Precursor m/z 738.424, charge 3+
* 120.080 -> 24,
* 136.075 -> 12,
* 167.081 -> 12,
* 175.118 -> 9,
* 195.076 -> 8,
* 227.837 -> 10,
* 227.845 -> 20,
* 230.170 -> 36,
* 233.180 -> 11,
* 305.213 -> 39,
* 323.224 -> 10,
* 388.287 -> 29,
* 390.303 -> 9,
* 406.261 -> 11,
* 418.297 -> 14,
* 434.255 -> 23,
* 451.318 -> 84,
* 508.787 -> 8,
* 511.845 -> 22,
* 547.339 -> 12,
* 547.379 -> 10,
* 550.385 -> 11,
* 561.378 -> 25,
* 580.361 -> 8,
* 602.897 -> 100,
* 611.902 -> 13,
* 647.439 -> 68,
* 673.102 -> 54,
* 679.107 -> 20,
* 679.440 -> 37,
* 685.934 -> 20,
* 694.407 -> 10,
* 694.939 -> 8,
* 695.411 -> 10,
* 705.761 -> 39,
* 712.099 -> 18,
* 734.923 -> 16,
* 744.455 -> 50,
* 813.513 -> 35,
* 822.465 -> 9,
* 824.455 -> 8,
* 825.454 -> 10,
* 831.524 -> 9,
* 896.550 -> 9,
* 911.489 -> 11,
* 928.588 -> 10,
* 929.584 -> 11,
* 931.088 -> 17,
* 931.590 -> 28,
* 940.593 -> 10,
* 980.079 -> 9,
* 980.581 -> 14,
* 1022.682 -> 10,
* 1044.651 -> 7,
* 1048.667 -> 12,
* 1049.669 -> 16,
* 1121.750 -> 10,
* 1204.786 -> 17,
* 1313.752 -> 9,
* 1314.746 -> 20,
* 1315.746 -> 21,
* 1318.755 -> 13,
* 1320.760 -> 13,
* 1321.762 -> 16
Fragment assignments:
451.318: y1 +K[+304.2071]
550.385: y2 +V
647.439: y3 +P
911.489: y5 +PS[+79.9663]
418.297: b1 +[+304.2071]-L
1022.682: b4 +K[+304.2071]AT
511.845: b4^2
1121.750: b5 +V
561.378: b5^2
813.513: y5-H3PO4
1204.786: b6-H3PO4
602.897: b6-H3PO4^2
734.923: b8-H3PO4^2
390.303: a1
705.761: p-H3PO4^3
305.213: cleaved tag
Match: [+304.2071]-LK[+304.2071]ATVT[+79.9663]PS[+79.9663]PVK[+304.2071]
Conf.: 99%
Molecular formula: C76[13C]21H170N16[15N]6O30P2; Share of listed intensity explained: 40%; Bonds covered: 7 of 10; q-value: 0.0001; Protein match: Nuclear ubiquitous casein and cyclin-dependent kinase substrate 1 (NUCKS1, Q9H1E3); Residues: 174-184; Residues whose order the peaks leave open: K2-T4, P7-S8

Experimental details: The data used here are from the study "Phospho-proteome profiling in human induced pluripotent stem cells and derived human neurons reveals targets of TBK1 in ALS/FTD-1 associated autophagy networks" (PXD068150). Sampled organism(s): Homo sapiens. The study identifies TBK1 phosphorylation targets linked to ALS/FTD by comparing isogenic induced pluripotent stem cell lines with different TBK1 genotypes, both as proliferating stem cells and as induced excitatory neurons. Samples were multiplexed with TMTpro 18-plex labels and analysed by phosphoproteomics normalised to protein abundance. The sample: method: TMTpro 18-plex, Orbitrap HCD MS2. Proteins were subjected to digestion with trypsin. For these spectra the fragmentation method was HCD.